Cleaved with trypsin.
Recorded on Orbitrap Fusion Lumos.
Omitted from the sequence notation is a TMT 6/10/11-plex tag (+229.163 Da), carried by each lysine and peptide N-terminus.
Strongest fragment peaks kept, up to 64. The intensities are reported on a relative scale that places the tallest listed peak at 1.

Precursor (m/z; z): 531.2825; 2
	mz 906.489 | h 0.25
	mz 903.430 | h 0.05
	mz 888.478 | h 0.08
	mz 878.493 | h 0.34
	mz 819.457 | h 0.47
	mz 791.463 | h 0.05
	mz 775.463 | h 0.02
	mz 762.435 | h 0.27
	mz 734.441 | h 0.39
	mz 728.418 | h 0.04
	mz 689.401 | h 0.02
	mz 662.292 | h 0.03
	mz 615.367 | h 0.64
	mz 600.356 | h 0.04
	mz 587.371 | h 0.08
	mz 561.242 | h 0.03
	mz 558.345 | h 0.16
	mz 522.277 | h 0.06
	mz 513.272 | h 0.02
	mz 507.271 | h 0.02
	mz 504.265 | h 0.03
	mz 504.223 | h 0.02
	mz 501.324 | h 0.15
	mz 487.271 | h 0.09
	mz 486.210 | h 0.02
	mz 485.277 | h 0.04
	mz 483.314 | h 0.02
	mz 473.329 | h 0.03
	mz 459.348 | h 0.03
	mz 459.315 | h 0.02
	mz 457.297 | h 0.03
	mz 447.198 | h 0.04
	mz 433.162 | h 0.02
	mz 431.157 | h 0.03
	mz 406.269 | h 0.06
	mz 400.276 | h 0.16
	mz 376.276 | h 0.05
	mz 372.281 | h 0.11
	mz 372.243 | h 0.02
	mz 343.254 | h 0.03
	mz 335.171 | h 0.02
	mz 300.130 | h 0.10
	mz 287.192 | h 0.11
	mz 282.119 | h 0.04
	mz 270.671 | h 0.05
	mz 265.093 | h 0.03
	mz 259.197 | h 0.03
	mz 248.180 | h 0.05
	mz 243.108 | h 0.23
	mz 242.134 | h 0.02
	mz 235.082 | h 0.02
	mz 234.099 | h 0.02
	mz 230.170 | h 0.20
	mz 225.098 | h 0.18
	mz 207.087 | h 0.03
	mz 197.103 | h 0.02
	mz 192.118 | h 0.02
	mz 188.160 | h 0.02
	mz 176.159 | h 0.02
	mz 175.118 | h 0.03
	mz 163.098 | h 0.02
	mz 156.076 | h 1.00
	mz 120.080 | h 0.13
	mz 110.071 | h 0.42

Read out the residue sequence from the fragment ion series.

Precursor record: m/z 531.2825 | charge 2+ | neutral mass 1060.550 Da.

Reading the y ions from the C-terminus, with water plus a proton (19.018) as the start:
y1 156.076: +137.058 = H
y2 243.108: +87.032 = S
y3 300.130: +57.022 = G
y4 447.198: +147.068 = F
y5 504.223: +57.025 = G
y6 561.242: +57.019 = G
y7 662.292: +101.050 = T
The last y ion falls 399.27 short of MH+, which corresponds to possibly A + V, or G + L/I, after taking off the terminal +229.16 (order not shown)

Start at 1.007 (a proton) and follow the b series from the N-terminus:
b1 287.192: +286.185 = G with the terminal +229.16
b2 400.276: +113.084 = L/I
b3 501.324: +101.048 = T
b4 558.345: +57.021 = G
b5 615.367: +57.022 = G
b6 762.435: +147.068 = F
b7 819.457: +57.022 = G
b8 906.489: +87.032 = S
Final b -> MH+ less water: 137.06 = H

The spectrum matches GLTGGFGSH, whose calculated mass is 1060.550 Da. Telling L from I takes more than these masses.

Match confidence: 0.99
Labelled peaks: imm(H) 110.071, imm(F) 120.080, y1 156.076, y2-H2O 225.098, tag ion 230.170, y2 243.108, a1 259.197, y3-H2O 282.119, b1 287.192, y3 300.130, a2 372.281, b2 400.276, y4 447.198, a3 473.329, b3-H2O 483.314, y5-H2O 486.210, b3 501.324, y5 504.223, p-H2O++ 522.277, b4 558.345, y6 561.242, a5 587.371, b5 615.367, y7 662.292, a6 734.441, b6 762.435, a7 791.463, b7 819.457, a8 878.493, b8-H2O 888.478, b8 906.489